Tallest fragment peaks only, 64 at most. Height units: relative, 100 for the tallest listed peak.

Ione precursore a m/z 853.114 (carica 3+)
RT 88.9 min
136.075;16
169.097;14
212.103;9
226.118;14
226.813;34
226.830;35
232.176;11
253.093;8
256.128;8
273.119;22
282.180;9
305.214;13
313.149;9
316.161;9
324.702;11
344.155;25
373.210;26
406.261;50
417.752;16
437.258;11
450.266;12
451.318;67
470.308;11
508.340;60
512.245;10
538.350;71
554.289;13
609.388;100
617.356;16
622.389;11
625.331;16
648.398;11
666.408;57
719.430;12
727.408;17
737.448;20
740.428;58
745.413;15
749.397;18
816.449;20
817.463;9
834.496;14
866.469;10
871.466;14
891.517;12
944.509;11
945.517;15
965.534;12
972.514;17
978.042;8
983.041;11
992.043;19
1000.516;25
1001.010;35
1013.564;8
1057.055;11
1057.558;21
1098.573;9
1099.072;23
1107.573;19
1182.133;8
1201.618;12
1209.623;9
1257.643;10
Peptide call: TGNAPAILQVYEVGTATMMASK[TMTpro]
Conf.: low
Alternative assignments: TGNAPALLQVYEVGTATMMASK[TMTpro] (low)
Mass alone cannot separate the I and L versions.
What each peak is, assuming the first: {"451.318": "y1", "538.350": "y2", "609.388": "y3", "740.428": "y4", "871.466": "y5", "972.514": "y6", "1201.618": "y9", "273.119": "b3", "344.155": "b4", "512.245": "b6", "625.331": "b7", "866.469": "b9", "965.534": "b10", "1257.643": "b12", "1099.072": "y18-NH3²⁺", "316.161": "a4", "282.180": "PAI internal", "622.389": "PAILQV internal", "136.075": "immonium Y", "305.214": "cleaved tag"}

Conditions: Digestion was done with trypsin. For these measurements the instrument was Orbitrap Fusion Lumos.